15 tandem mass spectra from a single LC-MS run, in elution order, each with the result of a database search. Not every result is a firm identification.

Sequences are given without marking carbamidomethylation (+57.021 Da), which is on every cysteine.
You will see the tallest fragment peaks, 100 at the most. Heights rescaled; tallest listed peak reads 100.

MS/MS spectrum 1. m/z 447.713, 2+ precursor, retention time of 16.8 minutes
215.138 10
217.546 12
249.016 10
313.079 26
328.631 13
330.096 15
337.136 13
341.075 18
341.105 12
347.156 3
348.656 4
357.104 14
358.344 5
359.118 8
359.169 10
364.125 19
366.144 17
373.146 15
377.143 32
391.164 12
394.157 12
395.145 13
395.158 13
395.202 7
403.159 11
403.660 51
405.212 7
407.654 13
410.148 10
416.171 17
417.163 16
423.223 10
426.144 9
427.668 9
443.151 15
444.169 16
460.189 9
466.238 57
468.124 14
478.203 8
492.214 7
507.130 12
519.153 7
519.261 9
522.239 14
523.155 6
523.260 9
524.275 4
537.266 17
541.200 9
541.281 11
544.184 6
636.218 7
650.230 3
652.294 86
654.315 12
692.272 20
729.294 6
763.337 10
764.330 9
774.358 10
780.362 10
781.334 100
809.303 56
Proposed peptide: IEDNFEK (moderate)
Measured neutral mass: 893.411 Da
Labelled peaks:
y3	423.22
y4	537.27
y5	652.29
y6	781.33
y3-H2O	405.21
y4-H2O	519.26
y6-H2O	763.34
a2	215.14
int EDN	359.12
int DNF	377.14
int NFE	391.16

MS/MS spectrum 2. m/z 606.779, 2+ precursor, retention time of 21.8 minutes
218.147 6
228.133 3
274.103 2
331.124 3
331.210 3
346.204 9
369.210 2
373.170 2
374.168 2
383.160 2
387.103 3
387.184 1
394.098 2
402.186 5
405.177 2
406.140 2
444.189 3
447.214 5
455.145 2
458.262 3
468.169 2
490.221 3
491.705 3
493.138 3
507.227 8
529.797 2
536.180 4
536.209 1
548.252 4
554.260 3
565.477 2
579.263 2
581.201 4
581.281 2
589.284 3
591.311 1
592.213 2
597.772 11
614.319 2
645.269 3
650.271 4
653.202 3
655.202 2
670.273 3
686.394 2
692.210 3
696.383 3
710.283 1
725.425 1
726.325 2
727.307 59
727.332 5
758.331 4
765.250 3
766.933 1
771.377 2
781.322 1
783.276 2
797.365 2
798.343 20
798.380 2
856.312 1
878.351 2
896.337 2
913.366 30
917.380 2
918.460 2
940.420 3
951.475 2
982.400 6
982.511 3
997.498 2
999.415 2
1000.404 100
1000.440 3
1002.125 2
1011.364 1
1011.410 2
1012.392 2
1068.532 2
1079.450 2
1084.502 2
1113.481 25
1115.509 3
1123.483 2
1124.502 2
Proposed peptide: none found
Measured neutral mass: 1211.543 Da

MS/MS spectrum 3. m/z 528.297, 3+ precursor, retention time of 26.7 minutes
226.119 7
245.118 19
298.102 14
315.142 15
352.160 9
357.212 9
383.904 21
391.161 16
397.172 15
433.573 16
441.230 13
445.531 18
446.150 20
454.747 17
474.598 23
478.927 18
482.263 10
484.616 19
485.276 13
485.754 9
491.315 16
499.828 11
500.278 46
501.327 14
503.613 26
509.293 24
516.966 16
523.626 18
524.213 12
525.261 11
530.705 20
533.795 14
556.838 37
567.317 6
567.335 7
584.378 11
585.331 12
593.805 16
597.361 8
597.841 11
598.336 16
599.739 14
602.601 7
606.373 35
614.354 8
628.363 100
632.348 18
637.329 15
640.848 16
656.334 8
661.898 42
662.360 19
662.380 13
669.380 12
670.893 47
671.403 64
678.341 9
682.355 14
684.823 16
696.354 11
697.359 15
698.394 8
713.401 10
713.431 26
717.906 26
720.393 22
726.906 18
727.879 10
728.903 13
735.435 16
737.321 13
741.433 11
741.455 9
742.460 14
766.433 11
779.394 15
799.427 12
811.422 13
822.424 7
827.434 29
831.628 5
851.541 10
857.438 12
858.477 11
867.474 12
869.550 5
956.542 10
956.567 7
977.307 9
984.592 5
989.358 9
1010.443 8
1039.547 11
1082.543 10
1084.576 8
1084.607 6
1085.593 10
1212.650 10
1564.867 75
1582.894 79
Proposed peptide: unassigned
Measured neutral mass: 1581.869 Da

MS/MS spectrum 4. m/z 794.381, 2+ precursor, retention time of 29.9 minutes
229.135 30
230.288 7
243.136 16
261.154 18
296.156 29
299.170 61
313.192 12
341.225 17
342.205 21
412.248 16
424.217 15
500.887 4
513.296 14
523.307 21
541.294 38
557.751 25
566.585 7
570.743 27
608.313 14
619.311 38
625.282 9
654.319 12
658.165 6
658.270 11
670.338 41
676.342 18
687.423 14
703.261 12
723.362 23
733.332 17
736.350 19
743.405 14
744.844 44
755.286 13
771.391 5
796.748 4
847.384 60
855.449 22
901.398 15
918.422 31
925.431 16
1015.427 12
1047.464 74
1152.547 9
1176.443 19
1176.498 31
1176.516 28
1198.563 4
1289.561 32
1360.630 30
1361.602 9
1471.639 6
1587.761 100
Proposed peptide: not identified
Measured neutral mass: 1586.747 Da

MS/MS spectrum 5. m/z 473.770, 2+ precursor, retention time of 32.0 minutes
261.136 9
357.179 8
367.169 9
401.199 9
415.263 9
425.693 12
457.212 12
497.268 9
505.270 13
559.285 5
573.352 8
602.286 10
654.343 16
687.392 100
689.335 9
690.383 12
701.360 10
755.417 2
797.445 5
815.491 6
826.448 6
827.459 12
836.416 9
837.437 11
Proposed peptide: MKNWVIR (moderate)
Measured neutral mass: 945.525 Da
Labelled peaks:
y4	573.35
y5	687.39
y6	815.49

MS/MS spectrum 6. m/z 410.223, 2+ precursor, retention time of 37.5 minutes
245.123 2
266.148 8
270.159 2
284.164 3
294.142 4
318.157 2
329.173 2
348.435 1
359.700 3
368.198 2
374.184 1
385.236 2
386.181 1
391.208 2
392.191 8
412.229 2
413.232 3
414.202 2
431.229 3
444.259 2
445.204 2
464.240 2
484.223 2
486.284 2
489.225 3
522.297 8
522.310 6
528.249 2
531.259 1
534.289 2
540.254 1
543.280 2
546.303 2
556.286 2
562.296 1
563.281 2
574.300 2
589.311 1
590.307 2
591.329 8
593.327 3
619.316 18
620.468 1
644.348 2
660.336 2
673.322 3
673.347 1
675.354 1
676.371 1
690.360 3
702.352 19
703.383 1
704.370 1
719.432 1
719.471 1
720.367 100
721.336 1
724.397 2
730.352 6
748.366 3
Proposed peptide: unidentified
Measured neutral mass: 818.431 Da

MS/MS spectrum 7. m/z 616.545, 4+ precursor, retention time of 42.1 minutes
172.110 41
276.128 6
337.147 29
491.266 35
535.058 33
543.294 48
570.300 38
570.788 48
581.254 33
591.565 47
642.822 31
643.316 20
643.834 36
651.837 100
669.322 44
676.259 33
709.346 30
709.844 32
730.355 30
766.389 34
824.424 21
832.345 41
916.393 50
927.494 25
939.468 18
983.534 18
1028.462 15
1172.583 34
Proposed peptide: NNSNQNIDNFSLKADFEHPMK (weak)
Measured neutral mass: 2462.151 Da
Labelled peaks:
y11^2	651.84
y11-H2O^2	642.82
y11-NH3^2	643.32

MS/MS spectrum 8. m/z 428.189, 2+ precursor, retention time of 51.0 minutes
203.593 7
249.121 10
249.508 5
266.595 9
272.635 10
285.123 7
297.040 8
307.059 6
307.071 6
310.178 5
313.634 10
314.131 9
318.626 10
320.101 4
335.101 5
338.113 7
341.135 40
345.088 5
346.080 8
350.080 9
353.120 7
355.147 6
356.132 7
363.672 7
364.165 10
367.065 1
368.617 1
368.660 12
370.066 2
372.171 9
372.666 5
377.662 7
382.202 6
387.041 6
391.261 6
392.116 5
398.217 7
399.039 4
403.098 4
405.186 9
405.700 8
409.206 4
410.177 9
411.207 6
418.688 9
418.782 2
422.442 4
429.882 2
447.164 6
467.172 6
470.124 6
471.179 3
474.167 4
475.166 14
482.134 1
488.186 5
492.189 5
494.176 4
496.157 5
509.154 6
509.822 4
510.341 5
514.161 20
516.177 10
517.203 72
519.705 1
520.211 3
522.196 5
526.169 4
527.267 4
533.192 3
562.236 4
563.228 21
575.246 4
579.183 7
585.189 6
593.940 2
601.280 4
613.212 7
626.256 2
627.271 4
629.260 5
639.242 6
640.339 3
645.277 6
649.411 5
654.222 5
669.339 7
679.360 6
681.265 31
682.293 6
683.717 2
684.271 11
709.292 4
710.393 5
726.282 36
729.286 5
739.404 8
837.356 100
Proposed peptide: not identified
Measured neutral mass: 854.363 Da

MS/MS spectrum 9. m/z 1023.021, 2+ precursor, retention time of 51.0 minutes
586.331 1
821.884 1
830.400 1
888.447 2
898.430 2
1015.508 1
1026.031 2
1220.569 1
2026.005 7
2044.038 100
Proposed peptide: none found
Measured neutral mass: 2044.027 Da

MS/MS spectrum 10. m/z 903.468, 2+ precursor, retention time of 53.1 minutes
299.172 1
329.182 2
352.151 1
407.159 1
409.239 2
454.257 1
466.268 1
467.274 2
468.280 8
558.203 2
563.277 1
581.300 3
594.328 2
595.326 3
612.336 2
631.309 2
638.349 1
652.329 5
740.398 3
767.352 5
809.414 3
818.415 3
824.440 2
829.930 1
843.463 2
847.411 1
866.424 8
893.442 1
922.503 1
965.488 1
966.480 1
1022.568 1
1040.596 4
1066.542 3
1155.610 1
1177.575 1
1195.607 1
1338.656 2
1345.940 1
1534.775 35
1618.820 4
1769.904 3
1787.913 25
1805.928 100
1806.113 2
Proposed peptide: none found
Measured neutral mass: 1804.921 Da

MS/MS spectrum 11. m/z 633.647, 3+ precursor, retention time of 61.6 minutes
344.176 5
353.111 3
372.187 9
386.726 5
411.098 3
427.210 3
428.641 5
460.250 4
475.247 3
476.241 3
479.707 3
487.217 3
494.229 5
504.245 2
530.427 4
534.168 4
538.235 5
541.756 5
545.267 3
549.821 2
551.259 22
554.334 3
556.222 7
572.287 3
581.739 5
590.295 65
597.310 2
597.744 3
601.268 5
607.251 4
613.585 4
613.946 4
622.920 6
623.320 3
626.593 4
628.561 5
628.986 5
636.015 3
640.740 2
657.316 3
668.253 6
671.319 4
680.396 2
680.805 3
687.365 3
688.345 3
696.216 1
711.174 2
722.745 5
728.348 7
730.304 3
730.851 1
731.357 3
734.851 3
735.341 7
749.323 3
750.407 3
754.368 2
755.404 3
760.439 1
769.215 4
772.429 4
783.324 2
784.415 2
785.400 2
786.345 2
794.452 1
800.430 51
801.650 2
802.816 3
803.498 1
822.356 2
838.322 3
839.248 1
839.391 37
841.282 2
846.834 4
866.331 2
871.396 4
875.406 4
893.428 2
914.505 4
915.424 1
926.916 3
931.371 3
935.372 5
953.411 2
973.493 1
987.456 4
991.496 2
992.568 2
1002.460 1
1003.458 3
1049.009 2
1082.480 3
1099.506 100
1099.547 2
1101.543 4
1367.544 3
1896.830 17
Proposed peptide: no reliable match
Measured neutral mass: 1897.919 Da

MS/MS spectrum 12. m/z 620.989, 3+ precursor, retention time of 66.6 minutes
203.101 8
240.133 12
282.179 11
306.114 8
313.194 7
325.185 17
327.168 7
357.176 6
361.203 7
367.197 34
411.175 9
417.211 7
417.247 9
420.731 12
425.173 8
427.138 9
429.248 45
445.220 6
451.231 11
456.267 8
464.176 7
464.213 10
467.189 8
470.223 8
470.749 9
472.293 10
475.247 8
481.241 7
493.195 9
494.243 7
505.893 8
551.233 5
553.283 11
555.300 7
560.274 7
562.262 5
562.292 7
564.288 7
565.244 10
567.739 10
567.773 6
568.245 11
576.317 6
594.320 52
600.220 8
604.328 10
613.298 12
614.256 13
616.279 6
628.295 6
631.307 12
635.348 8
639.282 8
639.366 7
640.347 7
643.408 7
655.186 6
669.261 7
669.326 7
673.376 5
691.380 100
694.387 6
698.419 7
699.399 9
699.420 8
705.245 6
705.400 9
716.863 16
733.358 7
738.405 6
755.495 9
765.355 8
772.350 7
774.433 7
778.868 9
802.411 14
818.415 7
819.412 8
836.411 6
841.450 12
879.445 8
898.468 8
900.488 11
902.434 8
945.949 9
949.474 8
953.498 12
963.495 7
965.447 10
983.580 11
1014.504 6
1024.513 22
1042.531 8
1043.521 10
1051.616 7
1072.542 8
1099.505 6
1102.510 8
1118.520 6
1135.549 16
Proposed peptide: no reliable match
Measured neutral mass: 1859.945 Da

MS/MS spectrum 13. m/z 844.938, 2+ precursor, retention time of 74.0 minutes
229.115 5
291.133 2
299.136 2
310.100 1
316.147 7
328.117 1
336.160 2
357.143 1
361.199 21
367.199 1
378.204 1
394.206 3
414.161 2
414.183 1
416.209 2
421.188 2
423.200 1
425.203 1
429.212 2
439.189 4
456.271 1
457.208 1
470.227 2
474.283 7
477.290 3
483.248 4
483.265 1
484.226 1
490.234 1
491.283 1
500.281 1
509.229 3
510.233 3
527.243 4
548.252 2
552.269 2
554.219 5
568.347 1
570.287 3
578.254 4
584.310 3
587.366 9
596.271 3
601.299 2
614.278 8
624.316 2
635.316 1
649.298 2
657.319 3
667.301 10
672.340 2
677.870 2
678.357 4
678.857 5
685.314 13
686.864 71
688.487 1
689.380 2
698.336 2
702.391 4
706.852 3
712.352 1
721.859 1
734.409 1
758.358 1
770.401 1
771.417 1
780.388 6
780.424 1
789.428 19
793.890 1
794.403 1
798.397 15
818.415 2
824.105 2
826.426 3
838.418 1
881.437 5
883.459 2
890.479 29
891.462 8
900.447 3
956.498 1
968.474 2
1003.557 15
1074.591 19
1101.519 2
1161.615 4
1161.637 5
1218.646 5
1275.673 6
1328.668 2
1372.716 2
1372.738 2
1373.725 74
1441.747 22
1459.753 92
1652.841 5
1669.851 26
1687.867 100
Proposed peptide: unassigned
Measured neutral mass: 1687.861 Da
A peptide near this m/z would explain some peaks: IDSPGGSALTSDLIWR, charge 2, m/z 844.44; its peaks: y2 361.20, b5 470.23, y3 474.28, b6 527.24, y4 587.37, b7 614.28, b8 685.31, y5 702.39, y6 789.43, b9 798.40, y7 890.48, y8 1003.56, y9 1074.59, y11 1218.65, y12 1275.67, y13 1372.72, y14 1459.75

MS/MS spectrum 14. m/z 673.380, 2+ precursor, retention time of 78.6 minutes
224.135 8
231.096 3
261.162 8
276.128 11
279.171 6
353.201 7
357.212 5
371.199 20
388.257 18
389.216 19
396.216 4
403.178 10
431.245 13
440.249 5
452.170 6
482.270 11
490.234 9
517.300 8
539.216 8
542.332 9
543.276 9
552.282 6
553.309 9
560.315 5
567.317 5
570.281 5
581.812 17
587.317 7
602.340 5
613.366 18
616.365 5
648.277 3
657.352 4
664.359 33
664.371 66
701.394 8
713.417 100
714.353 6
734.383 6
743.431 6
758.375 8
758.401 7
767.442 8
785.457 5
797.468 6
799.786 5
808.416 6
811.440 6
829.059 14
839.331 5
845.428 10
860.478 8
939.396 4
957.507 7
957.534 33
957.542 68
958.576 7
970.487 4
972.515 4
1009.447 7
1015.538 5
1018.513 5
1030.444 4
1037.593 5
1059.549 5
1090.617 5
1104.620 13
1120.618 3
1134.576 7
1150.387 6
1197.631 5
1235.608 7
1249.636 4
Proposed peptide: unidentified
Measured neutral mass: 1344.745 Da

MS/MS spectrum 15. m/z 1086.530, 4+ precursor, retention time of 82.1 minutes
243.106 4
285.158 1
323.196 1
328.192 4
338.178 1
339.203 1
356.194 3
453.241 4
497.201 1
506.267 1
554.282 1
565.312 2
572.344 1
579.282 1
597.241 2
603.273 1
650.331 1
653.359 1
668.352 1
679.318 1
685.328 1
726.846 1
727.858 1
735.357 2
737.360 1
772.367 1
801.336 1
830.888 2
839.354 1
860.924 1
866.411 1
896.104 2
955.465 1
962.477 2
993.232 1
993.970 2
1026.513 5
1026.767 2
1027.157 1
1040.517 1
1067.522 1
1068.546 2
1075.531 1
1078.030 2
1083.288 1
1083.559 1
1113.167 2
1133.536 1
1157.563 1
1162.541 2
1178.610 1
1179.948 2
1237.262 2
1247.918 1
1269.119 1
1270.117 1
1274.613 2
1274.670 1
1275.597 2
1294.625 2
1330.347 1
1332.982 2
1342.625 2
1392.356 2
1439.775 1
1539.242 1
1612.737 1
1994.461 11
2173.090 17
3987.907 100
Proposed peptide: no reliable match
Measured neutral mass: 4342.091 Da

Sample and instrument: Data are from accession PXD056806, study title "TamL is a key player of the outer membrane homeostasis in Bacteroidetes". The sample under study is from Flavobacterium johnsoniae. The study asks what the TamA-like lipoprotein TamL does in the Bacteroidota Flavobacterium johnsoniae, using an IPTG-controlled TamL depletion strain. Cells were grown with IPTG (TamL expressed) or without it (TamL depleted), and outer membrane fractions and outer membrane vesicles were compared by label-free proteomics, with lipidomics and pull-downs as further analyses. Conditions of this sample: medium: CYE medium. Enzyme: trypsin. Measured on timsTOF Pro.